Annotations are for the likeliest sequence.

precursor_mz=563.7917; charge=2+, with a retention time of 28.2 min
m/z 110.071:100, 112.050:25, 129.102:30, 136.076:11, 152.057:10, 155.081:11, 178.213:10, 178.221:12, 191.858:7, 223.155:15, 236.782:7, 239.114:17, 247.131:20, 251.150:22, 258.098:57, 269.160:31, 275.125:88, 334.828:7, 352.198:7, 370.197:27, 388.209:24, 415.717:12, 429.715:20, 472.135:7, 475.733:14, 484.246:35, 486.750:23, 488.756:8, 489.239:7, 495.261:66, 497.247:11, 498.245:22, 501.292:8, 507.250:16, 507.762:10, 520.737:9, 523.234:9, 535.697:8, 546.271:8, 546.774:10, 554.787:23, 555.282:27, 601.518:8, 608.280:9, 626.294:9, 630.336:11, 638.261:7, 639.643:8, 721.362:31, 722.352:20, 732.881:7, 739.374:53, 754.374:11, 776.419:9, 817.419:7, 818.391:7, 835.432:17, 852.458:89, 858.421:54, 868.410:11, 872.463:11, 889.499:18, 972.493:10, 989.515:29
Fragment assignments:
ion	m/z
y2 +HI	269.160
y4 +NN	497.247
y5 +E	626.294
y6 +I	739.374
y7 +I	852.458
y8 +H	989.515
y8++	495.261
b2 +HH	275.125
b3 +I	388.209
b4 +I	501.292
b4++	251.150
b5 +E	630.336
b7 +NN	858.421
b7++	429.715
b8++ +H	498.245
y5-H2O	608.280
y6-H2O	721.362
y6-NH3	722.352
y7-NH3	835.432
y8-NH3	972.493
y8-NH3++	486.750
b8-H2O++	489.239
a2	247.131
parent-H2O++	554.787
parent-NH3++	555.282
immonium H	110.071
Peptide: HHIIENNHI
Certainty: confident
Modified residues: none | Chemical formula: C49H75N17O14 | Error: +0.8 ppm | Explained intensity: 62% | Bond coverage: 7 of 8 | Source protein: Protein mono-ADP-ribosyltransferase PARP9 (PARP9, Q8IXQ6) | Position in protein: 543-551 | Species: Homo sapiens

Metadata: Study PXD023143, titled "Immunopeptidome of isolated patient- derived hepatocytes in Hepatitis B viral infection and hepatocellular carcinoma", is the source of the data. The sample was taken from Homo sapiens. Which protease was used? None; the peptides were measured undigested. Instrument = Orbitrap Fusion Lumos; fragmentation = HCD.